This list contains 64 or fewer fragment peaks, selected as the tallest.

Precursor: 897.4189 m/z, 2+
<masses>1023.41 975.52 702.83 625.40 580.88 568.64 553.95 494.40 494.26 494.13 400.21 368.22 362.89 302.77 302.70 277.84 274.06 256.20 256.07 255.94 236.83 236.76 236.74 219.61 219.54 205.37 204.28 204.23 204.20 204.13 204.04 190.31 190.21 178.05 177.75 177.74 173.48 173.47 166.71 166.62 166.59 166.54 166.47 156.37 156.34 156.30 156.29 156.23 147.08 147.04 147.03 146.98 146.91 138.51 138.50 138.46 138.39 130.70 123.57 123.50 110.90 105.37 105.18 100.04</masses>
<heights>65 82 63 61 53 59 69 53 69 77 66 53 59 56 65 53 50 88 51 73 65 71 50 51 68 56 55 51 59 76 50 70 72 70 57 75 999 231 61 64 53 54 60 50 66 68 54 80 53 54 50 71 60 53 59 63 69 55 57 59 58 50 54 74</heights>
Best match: LNEEEGM[Oxidation]PVETTLMGK
Probability correct: 55%
Assigned peaks: 204.13 = y2, 975.52 = y9

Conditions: Organism of origin: Nitratidesulfovibrio vulgaris str. Hildenborough. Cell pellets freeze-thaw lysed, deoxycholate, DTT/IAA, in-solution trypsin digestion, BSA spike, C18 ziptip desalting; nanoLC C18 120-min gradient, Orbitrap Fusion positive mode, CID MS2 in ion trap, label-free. Experimental condition: strain: Hildenborough DSM 644; material: whole cell pellet; treatment: no sulfamethoxazole; dose: 0 µM; medium: hydrogen, acetate, sulfate; time: day 31, late stationary phase; extract: tryptic digest of crude extract. The protein sample was treated with trypsin for digestion. These are HCD spectra acquired on Orbitrap Fusion.